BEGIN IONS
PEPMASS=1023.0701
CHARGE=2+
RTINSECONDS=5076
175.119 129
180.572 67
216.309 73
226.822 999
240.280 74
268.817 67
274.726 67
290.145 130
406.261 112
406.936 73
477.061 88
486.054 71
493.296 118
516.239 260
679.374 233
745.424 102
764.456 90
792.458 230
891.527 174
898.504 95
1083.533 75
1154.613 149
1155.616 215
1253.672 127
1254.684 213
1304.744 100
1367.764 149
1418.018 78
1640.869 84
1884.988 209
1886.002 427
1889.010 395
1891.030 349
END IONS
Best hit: (tmtpro)-TSWLVGAQGVLIPEDR
Reliability: 0.99
Mods: a TMTpro tag on the N-terminus
Molecular formula: C86[13C]7H150N22[15N]2O27
Precursor error: -1.0 ppm
Cleavages seen: 9 of 15
Protein match: RNA methyltransferase, TrmH family, group (Bd2995, Q6MIZ9)
Location: 161-176
Taxon: Bdellovibrio bacteriovorus
Order not fixed by the main ion series: G6-Q8, G9-I12, P13-E14
What each peak is:
175.119 y1
290.145 y2
406.261 b1
493.296 b2
516.239 y4
679.374 b3
792.458 b4
891.527 b5
898.504 y8
1154.613 y11
1253.672 y12

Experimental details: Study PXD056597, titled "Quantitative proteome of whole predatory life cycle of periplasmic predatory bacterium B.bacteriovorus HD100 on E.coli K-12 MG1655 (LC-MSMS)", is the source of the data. Material from Bdellovibrio bacteriovorus HD100 was analysed. Sample conditions: strain: HD100 and K-12 MG1655; material: cell pellet; genotype: wild type; medium: Ca/HEPES buffer. Enzymatic digestion was performed using trypsin. Data acquired on Orbitrap Fusion Lumos.